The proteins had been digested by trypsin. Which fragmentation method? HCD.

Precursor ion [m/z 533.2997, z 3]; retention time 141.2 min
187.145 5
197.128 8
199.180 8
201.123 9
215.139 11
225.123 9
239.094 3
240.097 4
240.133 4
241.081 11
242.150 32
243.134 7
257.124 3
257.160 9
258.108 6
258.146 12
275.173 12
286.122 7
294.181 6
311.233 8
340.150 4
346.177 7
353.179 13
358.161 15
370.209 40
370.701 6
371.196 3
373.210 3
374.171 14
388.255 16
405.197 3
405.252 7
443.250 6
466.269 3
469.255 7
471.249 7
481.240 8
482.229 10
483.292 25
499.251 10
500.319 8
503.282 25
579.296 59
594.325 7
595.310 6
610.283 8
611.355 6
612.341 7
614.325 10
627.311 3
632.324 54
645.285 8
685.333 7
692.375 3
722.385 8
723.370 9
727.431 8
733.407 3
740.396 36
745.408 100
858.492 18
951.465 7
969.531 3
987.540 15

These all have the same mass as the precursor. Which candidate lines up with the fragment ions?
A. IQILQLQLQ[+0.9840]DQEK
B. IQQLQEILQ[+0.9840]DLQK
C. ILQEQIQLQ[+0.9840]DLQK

B - IQQLQEILQ[+0.9840]DLQK. In terms of matched b and y ions, the counts are 1 for A, 13 for B and 7 for C.

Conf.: 99%
What each peak is:
  275.173 y2+
  388.255 y3+
  503.282 y4+
  632.324 y5+
  745.408 y6+
  373.210 y6++
  858.492 y7+
  987.540 y8+
  242.150 b2+
  370.209 b3+
  483.292 b4+
  611.355 b5+
  740.396 b6+
  257.160 y2-H2O+
  258.146 y2-NH3+
  969.531 y8-H2O+
  225.123 b2-NH3+
  353.179 b3-NH3+
  466.269 b4-NH3+
  594.325 b5-NH3+
  722.385 b6-H2O+
  723.370 b6-NH3+
  215.139 int. EI-CO
  240.097 int. QE-H2O
  243.134 int. EI
  257.124 int. QQ
  258.108 int. QE
  358.161 int. LQ[+0.9840]D
  471.249 int. ILQ[+0.9840]D
  499.251 int. QLQE